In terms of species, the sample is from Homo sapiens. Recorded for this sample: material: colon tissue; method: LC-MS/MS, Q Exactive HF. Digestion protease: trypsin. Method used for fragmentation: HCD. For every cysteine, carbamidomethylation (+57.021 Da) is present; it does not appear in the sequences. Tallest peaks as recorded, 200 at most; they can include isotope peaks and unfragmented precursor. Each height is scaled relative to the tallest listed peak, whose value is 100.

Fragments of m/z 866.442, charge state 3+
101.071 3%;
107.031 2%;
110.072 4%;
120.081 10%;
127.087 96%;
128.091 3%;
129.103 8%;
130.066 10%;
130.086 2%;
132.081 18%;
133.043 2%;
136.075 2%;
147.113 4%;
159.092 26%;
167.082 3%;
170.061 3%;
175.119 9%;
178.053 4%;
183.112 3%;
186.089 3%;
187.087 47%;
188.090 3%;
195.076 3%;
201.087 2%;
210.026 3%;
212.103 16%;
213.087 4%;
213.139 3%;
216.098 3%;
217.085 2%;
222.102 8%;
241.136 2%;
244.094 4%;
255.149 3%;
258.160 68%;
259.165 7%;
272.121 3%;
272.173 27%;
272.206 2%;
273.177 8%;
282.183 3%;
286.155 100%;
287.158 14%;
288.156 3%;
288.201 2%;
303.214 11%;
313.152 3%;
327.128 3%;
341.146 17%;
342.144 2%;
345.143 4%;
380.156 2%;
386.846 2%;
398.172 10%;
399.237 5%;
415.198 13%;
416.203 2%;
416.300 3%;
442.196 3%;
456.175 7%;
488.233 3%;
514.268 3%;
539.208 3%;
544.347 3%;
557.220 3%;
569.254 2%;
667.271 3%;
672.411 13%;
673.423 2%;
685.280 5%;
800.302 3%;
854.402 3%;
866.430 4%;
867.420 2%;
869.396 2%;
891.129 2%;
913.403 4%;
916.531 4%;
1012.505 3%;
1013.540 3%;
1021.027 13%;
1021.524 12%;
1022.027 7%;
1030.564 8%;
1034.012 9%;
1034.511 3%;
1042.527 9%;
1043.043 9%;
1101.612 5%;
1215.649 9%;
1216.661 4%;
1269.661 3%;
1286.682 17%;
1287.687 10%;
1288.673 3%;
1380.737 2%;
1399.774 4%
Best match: VWLDPNETNEIANANSR[+0.9840]QQIRK (confidence 50%); else VWLDPNETNEIANANSRQ[+0.9840]QIRK (confidence 30%); else VWLDPNETNEIANANSRQQ[+0.9840]IRK (confidence 10%); else VWLDPNETNEIANAN[+0.9840]SRQQIRK (confidence 10%)
The site of the modification is ambiguous.
Protein: Large ribosomal subunit protein eL19 (RPL19, P84098); Taxon: Homo sapiens
Annotated peaks (first sequence): Q immonium 101.071, y1-H2O 129.103, y1-NH3 130.086, y1 147.113, W immonium 159.092, AN internal 186.089, PN internal 212.103, DP internal 213.087, TN internal 216.098, NE internal 244.094, a2 258.160, a2 iso1 259.165, b2 286.155, b2 iso1 287.158, y2 303.214, DPN internal 327.128, PNE internal 341.146, NET internal 345.143, b3 399.237, WLD internal 415.198, WLD internal iso1 416.203, y3 416.300, PNET internal 442.196, DPNE internal 456.175, b4 514.268, y4 544.347, y5 672.411, PNETNE internal 685.280, b7 854.402, y7 916.531, y8-NH3 1013.540, y8 1030.564, y18-NH3++ 1034.012, y18-NH3++ iso1 1034.511, y18++ 1042.527, y9 1101.612, y10 1215.649, y10 iso1 1216.661, y11-NH3 1269.661, y11 1286.682, y11 iso1 1287.687, y12 1399.774